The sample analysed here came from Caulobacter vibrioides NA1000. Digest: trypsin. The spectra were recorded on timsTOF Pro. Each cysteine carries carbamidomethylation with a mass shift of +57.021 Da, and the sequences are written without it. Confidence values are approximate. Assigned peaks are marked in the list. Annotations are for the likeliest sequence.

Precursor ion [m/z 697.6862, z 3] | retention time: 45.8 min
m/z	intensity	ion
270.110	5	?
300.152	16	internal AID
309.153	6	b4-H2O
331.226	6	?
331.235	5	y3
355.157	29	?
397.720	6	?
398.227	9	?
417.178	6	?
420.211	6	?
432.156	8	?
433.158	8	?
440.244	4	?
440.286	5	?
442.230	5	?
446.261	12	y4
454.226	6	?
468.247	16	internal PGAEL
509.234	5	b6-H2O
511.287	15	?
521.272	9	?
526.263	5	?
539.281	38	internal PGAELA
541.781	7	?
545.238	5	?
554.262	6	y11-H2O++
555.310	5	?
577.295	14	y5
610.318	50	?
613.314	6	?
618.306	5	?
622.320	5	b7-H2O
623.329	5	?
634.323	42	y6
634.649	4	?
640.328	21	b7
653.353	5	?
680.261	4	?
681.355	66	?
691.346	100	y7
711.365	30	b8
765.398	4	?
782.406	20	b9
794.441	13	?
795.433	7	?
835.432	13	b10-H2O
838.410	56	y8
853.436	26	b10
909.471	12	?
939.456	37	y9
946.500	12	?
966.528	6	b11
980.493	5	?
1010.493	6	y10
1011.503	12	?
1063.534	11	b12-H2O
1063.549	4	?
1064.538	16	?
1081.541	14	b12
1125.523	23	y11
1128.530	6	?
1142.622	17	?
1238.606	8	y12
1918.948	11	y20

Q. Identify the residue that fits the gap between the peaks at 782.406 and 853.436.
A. The interval measures 71.030 and matches alanine (A), residue mass 71.037.

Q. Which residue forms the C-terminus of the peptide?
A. K, lysine.

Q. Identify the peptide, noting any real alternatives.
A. TAPGAELAAAIDATFGGMDALK
Assignment confidence: 0.99

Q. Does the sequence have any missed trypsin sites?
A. None.

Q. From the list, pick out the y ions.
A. y3, y4, y5, y6, y7, y8, y9, y10, y11, y12 and y20.